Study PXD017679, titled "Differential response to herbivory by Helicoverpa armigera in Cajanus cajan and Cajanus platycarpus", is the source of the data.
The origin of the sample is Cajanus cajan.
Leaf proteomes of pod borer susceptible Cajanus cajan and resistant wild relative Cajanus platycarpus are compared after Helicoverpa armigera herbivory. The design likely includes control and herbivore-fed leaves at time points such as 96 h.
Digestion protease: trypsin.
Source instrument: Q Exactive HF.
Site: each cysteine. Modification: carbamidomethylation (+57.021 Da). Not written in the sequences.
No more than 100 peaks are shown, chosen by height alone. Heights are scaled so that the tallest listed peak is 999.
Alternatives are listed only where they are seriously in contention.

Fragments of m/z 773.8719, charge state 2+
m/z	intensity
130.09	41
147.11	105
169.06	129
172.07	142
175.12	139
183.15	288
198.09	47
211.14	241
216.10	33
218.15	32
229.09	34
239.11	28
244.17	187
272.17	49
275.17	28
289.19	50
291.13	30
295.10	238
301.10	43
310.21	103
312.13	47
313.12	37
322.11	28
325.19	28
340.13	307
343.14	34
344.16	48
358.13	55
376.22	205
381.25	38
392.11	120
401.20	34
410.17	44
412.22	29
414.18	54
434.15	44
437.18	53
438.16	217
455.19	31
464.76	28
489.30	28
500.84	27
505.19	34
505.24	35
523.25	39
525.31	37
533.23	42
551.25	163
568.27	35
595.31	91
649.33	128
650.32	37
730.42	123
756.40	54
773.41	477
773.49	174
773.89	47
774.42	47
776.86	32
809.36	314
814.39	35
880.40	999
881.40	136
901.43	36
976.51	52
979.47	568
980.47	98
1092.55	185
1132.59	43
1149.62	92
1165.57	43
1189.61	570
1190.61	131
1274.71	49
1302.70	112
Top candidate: EGGNPLVACCISAAK [almost certain]
Error: +0.8 ppm
Cleavages seen: 11 of 14
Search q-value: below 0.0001
Residues the ladder does not order: E1-N4
Peak labels: y1-NH3 at 130.09, y1 at 147.11, b2-H2O at 169.06, internal GN at 172.07, internal PL-CO at 183.15, internal PL at 211.14, a3 at 216.10, y2 at 218.15, internal GGN at 229.09, y3 at 289.19, internal PLV at 310.21, internal NPL at 325.19, b4-H2O at 340.13, b4 at 358.13, y4 at 376.22, internal PLVA at 381.25, internal ACC at 392.11, internal CCI at 434.15, b5-H2O at 437.18, b5-NH3 at 438.16, b5 at 455.19, y5 at 489.30, internal ACCI at 505.19, b6-NH3 at 551.25, b6 at 568.27, y11 2+ at 595.31, y6 at 649.33, b7-NH3 at 650.32, y7 at 809.36, y8 at 880.40, y8 isotope at 881.40, y9 at 979.47, y9 isotope at 980.47, y10 at 1092.55, y11 at 1189.61, y11 isotope at 1190.61